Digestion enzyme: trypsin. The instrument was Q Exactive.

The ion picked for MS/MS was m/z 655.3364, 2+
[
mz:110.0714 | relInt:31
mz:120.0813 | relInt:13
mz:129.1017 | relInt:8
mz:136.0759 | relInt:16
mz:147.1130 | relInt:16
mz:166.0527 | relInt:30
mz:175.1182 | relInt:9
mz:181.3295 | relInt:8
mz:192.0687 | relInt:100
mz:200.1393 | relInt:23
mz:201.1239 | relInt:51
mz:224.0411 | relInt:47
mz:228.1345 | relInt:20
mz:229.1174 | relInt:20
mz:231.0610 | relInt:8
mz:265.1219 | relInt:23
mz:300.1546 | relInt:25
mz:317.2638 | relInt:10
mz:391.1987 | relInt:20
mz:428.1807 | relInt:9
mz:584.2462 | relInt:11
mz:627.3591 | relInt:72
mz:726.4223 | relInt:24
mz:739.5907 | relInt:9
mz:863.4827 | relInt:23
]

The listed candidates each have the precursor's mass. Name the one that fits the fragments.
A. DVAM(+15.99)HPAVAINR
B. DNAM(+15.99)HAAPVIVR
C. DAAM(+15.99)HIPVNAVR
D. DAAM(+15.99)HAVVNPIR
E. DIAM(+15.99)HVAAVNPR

Answer: E, DIAM(+15.99)HVAAVNPR. Matched b and y ion counts: 1 for A, 1 for B, 1 for C, 1 for D and 7 for E.

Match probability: 99%
Annotation:
175.1182  y1
627.3591  y6
726.4223  y7
863.4827  y8
229.1174  b2
300.1546  b3
584.2462  b5
201.1239  a2
110.0714  imm. H